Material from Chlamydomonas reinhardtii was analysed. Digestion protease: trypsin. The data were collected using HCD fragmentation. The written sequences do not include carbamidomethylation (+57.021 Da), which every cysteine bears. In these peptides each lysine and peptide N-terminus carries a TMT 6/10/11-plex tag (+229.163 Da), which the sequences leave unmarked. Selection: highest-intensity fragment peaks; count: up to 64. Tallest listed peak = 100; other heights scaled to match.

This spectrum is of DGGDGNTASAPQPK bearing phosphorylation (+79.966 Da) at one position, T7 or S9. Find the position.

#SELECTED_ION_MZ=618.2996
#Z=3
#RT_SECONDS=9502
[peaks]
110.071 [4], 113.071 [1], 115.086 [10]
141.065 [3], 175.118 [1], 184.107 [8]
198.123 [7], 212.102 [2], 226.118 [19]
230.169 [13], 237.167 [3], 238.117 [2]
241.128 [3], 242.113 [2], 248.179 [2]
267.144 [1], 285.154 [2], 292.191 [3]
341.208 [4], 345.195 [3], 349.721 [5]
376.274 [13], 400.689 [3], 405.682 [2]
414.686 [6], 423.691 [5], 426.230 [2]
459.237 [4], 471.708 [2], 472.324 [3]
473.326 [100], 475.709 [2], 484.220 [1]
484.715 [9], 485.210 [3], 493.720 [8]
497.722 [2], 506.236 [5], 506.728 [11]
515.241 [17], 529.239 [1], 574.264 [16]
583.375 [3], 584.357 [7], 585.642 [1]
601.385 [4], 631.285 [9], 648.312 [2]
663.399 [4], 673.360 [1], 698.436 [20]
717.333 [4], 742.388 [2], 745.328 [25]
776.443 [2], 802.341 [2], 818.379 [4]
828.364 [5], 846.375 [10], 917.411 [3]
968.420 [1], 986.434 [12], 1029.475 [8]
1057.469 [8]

The answer is S9, corresponding to DGGDGNTAS[Phospho]APQPK. Checked against b(7) at 846.375 and b(8) at 917.411: S9 fits, no fit for T7.

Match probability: 0.99
Assigned peaks:
198.123,int(PQ-28)
226.118,int(PQ)
230.169,cleaved tag
237.167,y(2)^2
341.208,y(4)-17^2
345.195,b(1)
349.721,y(4)^2
376.274,y(1)
459.237,b(3)
473.326,y(2)
574.264,b(4)
583.375,y(3)-18
584.357,y(3)-17
585.642,p-98^3
601.385,y(3)
631.285,b(5)
698.436,y(4)
717.333,y(12)-18^2
745.328,b(6)
818.379,a(7)
828.364,b(7)-18
846.375,b(7)
917.411,b(8)
986.434,b(9)-98
1057.469,b(10)-98